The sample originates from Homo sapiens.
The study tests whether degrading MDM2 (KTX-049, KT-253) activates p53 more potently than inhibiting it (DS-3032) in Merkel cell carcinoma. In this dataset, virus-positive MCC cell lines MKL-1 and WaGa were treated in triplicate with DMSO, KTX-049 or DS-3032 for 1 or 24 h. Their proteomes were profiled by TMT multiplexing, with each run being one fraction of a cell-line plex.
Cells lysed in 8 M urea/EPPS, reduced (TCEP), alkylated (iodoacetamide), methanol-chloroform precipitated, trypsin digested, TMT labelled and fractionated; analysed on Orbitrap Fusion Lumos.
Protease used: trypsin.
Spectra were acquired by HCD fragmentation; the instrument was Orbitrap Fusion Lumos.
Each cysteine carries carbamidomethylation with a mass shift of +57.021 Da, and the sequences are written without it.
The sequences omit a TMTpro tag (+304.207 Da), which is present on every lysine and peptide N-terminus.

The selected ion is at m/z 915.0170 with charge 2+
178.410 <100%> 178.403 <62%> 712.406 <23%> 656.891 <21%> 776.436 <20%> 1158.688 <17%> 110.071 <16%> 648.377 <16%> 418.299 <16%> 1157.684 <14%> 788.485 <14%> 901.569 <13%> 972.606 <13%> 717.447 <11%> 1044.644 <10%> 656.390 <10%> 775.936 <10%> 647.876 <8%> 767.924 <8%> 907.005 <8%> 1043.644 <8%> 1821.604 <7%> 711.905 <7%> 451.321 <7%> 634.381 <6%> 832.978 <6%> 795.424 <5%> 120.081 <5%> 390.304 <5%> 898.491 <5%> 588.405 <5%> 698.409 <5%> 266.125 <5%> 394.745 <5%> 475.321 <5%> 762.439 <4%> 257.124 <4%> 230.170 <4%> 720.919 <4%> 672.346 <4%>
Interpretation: LGLEALAANHQQLF (confident, 99%)
PTMs: only the fixed ones | Molecular formula: C77[13C]7H134N20[15N]2O23 | Theoretical neutral mass: 1828.0168 Da | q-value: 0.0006 | Stretches of unproven order: L13-F14
Ions assigned:
178.410 <100%> [?] 178.403 <62%> [?] 712.406 <23%> [?] 656.891 <21%> [?] 776.436 <20%> [?] 1158.688 <17%> [b9 isotope] 110.071 <16%> [immonium H] 648.377 <16%> [?] 418.299 <16%> [b1] 1157.684 <14%> [b9] 788.485 <14%> [b5] 901.569 <13%> [b6] 972.606 <13%> [b7] 717.447 <11%> [b4] 1044.644 <10%> [b8 isotope] 656.390 <10%> [?] 775.936 <10%> [b12++] 647.876 <8%> [b10++] 767.924 <8%> [?] 907.005 <8%> [?] 1043.644 <8%> [b8] 1821.604 <7%> [?] 711.905 <7%> [b11++] 451.321 <7%> [?] 634.381 <6%> [?] 832.978 <6%> [?] 795.424 <5%> [?] 120.081 <5%> [immonium F] 390.304 <5%> [a1] 898.491 <5%> [?] 588.405 <5%> [b3] 698.409 <5%> [?] 266.125 <5%> [?] 394.745 <5%> [?] 475.321 <5%> [b2] 762.439 <4%> [?] 257.124 <4%> [internal AAN] 230.170 <4%> [?] 720.919 <4%> [?] 672.346 <4%> [y5]